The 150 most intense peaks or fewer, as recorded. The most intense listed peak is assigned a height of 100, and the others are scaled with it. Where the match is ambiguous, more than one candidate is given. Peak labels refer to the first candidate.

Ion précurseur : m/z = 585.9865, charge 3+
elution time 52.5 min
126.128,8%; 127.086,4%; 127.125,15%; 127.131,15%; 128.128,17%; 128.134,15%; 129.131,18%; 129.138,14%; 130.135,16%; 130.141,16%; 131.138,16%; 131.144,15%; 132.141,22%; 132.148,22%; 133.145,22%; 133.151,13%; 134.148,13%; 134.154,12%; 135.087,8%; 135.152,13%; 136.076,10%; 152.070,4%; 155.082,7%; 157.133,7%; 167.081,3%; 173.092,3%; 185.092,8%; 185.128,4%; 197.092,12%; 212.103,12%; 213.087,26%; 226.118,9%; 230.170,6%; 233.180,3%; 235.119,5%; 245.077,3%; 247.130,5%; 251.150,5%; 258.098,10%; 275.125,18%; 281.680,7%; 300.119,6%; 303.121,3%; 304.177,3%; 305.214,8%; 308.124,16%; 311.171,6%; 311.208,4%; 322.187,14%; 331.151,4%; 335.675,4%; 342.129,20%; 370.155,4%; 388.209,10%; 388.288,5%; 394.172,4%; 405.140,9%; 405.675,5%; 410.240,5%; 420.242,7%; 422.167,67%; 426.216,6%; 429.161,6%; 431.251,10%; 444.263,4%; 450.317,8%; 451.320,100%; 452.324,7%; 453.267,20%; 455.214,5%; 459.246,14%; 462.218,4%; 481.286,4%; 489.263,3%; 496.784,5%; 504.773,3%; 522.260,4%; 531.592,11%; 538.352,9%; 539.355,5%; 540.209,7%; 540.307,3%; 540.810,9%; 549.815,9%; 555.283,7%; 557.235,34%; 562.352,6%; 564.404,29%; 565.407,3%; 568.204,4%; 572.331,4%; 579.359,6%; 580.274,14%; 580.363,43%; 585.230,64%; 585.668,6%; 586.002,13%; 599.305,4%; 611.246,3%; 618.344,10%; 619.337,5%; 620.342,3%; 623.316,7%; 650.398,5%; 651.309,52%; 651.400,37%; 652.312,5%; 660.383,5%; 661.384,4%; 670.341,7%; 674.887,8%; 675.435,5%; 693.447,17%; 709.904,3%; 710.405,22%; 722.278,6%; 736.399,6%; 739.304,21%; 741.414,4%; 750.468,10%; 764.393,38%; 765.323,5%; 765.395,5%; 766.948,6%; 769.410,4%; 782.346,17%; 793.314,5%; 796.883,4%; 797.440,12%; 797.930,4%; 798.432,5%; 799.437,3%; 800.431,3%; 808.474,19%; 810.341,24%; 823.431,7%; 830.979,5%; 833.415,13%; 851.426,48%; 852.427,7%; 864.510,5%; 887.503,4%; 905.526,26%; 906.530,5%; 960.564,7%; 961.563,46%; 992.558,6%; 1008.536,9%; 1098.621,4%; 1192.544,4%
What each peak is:
451.320 y1
564.404 y2
693.447 y3
808.474 y4
905.526 y5
453.267 y5²⁺
992.558 y6
496.784 y6²⁺
420.242 b1
580.274 b2
651.309 b3
764.393 b4
851.426 b5
1192.544 b8
675.435 y3-H2O
444.263 y5-H2O²⁺
833.415 b5-H2O
623.316 a3
736.399 a4
823.431 a5
300.119 internal-SPD
342.129 internal-PDE
429.161 internal-SPDE
455.214 internal-PDEL
305.214 tag ion
126.128 tag reporter
127.125 tag reporter
127.131 tag reporter
128.128 tag reporter
128.134 tag reporter
129.131 tag reporter
129.138 tag reporter
130.135 tag reporter
130.141 tag reporter
131.138 tag reporter
131.144 tag reporter
132.141 tag reporter
132.148 tag reporter
133.145 tag reporter
133.151 tag reporter
134.148 tag reporter
134.154 tag reporter
135.152 tag reporter
452.324 y1 13C
565.407 y2 13C
652.312 b3 13C
765.395 b4 13C
852.427 b5 13C
906.530 y5 13C
Interpretation: (tmtpro)-DC(cam)ALSPDELK(tmtpro), probability 99%
Modified residues: a TMTpro tag on the N-terminus, carbamidomethylation on C2 and a TMTpro tag on K10 | Elemental formula: C63[13C]14H128N14[15N]4O25S | Calculated monoisotopic mass: 1754.9370 Da | Precursor mass error: +0.4 ppm | Bond coverage: 9 of 9 | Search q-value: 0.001 | Source protein: Mitochondrial Rho GTPase 1 (Rhot1, Q8BG51) | Protein positions: 334-343 | Taxon: Mus musculus | Residues the ladder does not order: none

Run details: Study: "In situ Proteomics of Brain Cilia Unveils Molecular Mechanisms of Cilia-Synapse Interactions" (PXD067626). Sample species: Mus musculus. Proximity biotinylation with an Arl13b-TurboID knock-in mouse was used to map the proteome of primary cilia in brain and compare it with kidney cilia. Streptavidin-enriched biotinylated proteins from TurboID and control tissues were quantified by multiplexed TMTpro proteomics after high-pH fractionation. Experimental condition: extract: streptavidin-enriched biotinylated proteins; fraction: fraction 4. For digestion, trypsin was used. Fragment ions were generated by HCD.